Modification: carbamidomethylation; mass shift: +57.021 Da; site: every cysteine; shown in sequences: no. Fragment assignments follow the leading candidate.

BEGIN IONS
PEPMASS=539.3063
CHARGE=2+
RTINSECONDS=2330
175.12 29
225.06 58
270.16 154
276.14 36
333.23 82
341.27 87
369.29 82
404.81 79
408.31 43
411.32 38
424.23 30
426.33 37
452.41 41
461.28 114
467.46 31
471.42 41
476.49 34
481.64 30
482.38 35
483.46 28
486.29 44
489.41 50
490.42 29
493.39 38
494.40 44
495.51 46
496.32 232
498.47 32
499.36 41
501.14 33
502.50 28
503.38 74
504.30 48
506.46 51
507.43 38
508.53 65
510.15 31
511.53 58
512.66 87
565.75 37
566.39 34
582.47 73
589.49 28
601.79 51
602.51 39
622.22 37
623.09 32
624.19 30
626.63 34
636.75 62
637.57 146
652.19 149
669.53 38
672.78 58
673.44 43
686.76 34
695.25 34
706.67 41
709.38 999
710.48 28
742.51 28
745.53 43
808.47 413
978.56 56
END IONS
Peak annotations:
175.12  y1
270.16  b3
276.14  y2
333.23  y3
341.27  a4
369.29  b4
408.31  b5-H2O
426.33  b5
461.28  y8(2+)
496.32  y4
582.47  b6
652.19  y5
709.38  y6
710.48  y6 iso1
745.53  b7
808.47  y7
978.56  y9
Possible sequences:
* VGIVGK(fo)YGTR: fairly confident, 90%
Calculated mass: 1076.5978 Da
Error: +0.2 ppm
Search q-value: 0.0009
Measured neutral mass: 1076.598 Da
Residues the ladder does not order: none

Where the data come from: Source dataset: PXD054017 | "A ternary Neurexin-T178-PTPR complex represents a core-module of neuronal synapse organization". Species in the dataset: Mus musculus and Rattus norvegicus. Proteins were cut into peptides with trypsin. Fragment tolerance: 0.5 m/z.